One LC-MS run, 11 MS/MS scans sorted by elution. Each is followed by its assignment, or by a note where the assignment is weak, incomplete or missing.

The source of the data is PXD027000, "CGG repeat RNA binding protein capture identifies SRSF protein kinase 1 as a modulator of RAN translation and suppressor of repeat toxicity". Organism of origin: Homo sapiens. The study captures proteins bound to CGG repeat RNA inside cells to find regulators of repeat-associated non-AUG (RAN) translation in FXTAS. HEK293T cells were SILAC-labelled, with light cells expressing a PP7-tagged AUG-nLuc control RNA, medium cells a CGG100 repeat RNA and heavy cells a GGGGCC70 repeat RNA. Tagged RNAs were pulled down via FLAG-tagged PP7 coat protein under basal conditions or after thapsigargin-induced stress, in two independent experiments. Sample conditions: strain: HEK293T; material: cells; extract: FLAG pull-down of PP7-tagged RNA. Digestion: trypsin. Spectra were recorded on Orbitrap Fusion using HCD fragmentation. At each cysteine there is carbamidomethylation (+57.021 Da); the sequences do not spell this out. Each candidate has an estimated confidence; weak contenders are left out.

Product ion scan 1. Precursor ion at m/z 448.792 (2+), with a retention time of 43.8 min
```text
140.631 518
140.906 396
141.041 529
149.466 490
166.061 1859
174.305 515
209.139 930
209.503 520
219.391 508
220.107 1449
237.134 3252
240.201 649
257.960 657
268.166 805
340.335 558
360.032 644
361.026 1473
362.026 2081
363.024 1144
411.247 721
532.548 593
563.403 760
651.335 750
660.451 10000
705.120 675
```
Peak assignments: 209.139: a(2), 237.134: b(2), 268.166: internal PAV, 563.403: y(5), 660.451: y(6)
Assignment: VHPAVVIR(+6)
P(correct): 45%
Alternatives: other (prob. 55%)

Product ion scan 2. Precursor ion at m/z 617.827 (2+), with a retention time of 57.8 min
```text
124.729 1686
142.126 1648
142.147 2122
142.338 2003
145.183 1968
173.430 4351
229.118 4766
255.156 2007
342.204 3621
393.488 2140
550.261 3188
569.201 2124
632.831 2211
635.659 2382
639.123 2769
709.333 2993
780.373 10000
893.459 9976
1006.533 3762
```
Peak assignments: 229.118: b(2), 342.204: b(3), 709.333: y(6), 780.373: y(7), 893.459: y(8), 1006.533: y(9)
Assignment: VEIIANDQGNR(+6)
P(correct): 65%
Alternatives: VEILANDQGNR(+6) (prob. 20%)
The sequence fits with Ile and with Leu.

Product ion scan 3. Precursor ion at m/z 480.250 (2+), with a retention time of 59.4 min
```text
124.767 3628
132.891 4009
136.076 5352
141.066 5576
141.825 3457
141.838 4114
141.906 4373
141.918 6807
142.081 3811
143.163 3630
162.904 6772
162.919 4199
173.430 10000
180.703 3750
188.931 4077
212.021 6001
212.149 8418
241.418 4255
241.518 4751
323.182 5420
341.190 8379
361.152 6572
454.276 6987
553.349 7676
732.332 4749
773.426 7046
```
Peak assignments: 136.076: immonium Y, 212.149: y(2), 323.182: y(3)-H2O, 341.190: y(3), 454.276: y(4), 553.349: y(5), 773.426: y(7)
Assignment: ADGYVLEGK(+8)
P(correct): 99%
Alternatives: none in contention
Molecular formula: C36[13C]6H66N8[15N]2O15 | From protein: Small ribosomal subunit protein eS8 (RPS8, P62241) | Taxon: Homo sapiens

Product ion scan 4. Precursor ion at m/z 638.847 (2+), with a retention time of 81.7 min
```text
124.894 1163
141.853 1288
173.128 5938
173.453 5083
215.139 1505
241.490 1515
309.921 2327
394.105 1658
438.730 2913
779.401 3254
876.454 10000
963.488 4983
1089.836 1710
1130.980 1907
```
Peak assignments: 173.128: a(2), 438.730: y(9)^2, 779.401: y(8), 876.454: y(9), 963.488: y(10)
Assignment: SILSPGGSCGPIK(+4)
P(correct): 90%
Alternatives: none in contention
Molecular formula: C54H89[2H]4N15O18S | From protein: General transcription factor II-I (GTF2I, P78347) | Taxon: Homo sapiens

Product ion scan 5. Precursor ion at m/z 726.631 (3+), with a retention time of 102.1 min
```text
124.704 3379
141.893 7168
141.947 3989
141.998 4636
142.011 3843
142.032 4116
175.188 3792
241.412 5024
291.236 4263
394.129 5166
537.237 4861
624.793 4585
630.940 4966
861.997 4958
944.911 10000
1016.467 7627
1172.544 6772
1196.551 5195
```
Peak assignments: 944.911: y(17)^2, 1016.467: y(8), 1172.544: y(10)
Assignment: ECPSDECGAGVFMASHFDR(+6)
P(correct): 40%
Alternatives: other (prob. 60%)

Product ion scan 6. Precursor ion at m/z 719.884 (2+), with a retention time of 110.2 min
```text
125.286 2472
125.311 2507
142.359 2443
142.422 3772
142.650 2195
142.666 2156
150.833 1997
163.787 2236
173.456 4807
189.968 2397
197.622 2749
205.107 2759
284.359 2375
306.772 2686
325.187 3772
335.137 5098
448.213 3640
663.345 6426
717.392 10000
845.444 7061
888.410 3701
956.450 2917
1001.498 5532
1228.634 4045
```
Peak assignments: 325.187: b(4), 663.345: y(12)^2, 888.410: y(7), 1001.498: y(8), 1228.634: y(11)
Assignment: IPGGIIEDSCVLR(+10)
P(correct): 90%
Alternatives: none in contention
Molecular formula: C55[13C]6H105N13[15N]4O20S | From protein: T-complex protein 1 subunit gamma (CCT3, P49368) | Taxon: Homo sapiens

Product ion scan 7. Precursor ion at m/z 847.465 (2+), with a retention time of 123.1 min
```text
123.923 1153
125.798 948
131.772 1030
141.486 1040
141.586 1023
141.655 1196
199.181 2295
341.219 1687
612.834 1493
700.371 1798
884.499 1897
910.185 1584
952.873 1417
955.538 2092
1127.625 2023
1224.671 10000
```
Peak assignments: 199.181: a(2), 341.219: b(3), 612.834: y(12)^2, 700.371: y(6), 884.499: y(8), 955.538: y(9), 1127.625: y(11), 1224.671: y(12)
Assignment: IINEPTAAAIAYGLDR(+6)
P(correct): 90%
Alternatives: none in contention
Molecular formula: C69[13C]6H122N20O24

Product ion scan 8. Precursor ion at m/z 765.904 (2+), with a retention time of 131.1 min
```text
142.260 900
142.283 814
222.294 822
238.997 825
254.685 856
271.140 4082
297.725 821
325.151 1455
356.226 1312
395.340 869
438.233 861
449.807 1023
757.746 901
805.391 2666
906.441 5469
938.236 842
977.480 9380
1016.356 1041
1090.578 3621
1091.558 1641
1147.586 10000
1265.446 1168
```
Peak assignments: 271.140: b(3), 805.391: y(6), 906.441: y(7), 977.480: y(8), 1090.578: y(9), 1147.586: y(10)
Assignment: VGNLGLATSFFNER(+6)
P(correct): 90%
Alternatives: none in contention
Molecular formula: C62[13C]6H105N19O21 | From protein: ATP-dependent RNA helicase DDX3X (DDX3X, O00571) | Taxon: Homo sapiens

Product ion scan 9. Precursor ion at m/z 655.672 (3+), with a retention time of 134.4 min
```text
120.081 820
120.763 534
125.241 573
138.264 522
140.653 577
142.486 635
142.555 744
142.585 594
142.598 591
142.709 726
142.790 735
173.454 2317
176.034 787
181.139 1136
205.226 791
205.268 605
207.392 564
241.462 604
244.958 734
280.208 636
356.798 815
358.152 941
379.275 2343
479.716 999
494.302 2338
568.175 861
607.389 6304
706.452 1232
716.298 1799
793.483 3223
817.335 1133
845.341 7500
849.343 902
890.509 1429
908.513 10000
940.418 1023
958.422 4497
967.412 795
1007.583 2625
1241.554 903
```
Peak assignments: 181.139: y(1), 280.208: y(2), 358.152: b(3), 379.275: y(3), 479.716: b(9)^2, 494.302: y(4), 607.389: y(5), 706.452: y(6), 716.298: b(7), 793.483: y(7), 845.341: b(8), 890.509: y(8)-H2O, 908.513: y(8), 940.418: b(9)-H2O, 958.422: b(9), 1007.583: y(9)
Assignment: GHYTEGAELVDSVLDVVR(+6)
P(correct): 99%
Alternatives: none in contention
Molecular formula: C79[13C]6H135N23O30

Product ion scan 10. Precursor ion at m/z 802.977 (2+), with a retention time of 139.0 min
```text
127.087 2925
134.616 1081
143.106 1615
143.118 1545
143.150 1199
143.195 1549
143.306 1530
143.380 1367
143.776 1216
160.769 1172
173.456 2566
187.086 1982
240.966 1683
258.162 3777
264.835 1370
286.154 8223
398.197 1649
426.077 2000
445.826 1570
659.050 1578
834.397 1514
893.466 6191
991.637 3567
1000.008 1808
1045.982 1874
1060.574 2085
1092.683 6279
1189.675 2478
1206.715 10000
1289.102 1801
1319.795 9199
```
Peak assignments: 258.162: a(2), 286.154: b(2), 991.637: y(9), 1092.683: y(10), 1189.675: y(11)-NH3, 1206.715: y(11), 1319.795: y(12)
Assignment: VWINTSDIILVGLR(+6)
P(correct): 85%
Alternatives: other (prob. 15%)
Molecular formula: C68[13C]6H123N19O20

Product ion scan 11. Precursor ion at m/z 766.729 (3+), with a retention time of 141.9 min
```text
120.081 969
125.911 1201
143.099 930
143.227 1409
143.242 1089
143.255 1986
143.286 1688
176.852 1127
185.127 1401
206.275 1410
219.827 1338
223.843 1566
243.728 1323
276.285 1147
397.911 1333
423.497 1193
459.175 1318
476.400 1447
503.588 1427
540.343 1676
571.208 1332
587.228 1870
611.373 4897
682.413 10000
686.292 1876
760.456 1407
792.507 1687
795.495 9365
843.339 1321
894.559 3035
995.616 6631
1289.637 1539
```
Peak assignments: 185.127: y(1), 459.175: internal DDEV, 540.343: y(4), 587.228: b(5), 611.373: y(5), 682.413: y(6), 686.292: b(6), 795.495: y(7), 894.559: y(8), 995.616: y(9)
Assignment: VQDDEVGDGTTSVTVLAAELLR(+10)
P(correct): 90%
Alternatives: none in contention
Molecular formula: C90[13C]6H162N22[15N]4O38 | From protein: T-complex protein 1 subunit beta (CCT2, P78371) | Taxon: Homo sapiens